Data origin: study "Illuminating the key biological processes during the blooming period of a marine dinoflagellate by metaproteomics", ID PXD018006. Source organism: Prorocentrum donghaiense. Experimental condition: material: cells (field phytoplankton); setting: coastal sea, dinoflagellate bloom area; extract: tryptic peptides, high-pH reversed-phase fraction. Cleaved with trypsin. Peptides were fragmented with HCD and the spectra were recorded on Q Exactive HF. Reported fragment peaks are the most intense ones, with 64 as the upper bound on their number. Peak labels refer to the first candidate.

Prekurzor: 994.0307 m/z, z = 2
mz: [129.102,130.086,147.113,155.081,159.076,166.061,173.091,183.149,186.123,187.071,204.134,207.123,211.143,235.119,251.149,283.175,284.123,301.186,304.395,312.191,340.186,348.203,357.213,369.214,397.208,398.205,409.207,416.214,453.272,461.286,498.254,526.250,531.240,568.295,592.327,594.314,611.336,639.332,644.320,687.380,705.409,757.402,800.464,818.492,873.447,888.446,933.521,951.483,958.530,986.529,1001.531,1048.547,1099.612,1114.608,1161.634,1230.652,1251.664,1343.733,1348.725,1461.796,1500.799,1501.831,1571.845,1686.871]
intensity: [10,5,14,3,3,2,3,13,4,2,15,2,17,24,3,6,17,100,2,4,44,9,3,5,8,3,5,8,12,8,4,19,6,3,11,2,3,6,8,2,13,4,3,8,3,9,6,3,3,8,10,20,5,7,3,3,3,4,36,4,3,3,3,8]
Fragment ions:
147.113,y1 +K
204.134,y2 +G
301.186,y3 +P
416.214,y4 +D
531.240,y5 +D
644.320,y6 +I
757.402,y7 +I
888.446,y8 +M
1001.531,y9 +I
1114.608,y10 +I
1251.664,y11 +H
1348.725,y12 +P
1461.796,y13 +L
187.071,b2 +DA
284.123,b3 +P
397.208,b4 +L
526.250,b5 +E
639.332,b6 +L
873.447,b8 +PH
986.529,b9 +I
1099.612,b10 +I
1230.652,b11 +M
1343.733,b12 +I
1571.845,b14 +ID
1686.871,b15 +D
129.102,y1-H2O
130.086,y1-NH3
186.123,y2-H2O
283.175,y3-H2O
398.205,y4-H2O
159.076,a2
369.214,a4
498.254,a5
611.336,a6
958.530,a9
155.081,internal-PG
183.149,internal-PL-CO
207.123,internal-PH-CO
211.143,internal-PL
235.119,internal-PH
251.149,internal-HI
340.186,internal-PLE
348.203,internal-LPH
453.272,internal-PLEL
461.286,internal-LPHI
592.327,internal-PHIIM
687.380,internal-PLELPH
705.409,internal-PHIIMI
Proposed sequence: DAPLELPHIIMIIDDPGK, probability 99%
Elemental formula: C90H147N21O27S
Monoisotopic mass: 1986.0496 Da
Precursor error: -1.4 ppm
Explained intensity: 88%
Backbone bonds with an ion: 16 of 17
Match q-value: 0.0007
Precursor neutral mass: 1986.047 Da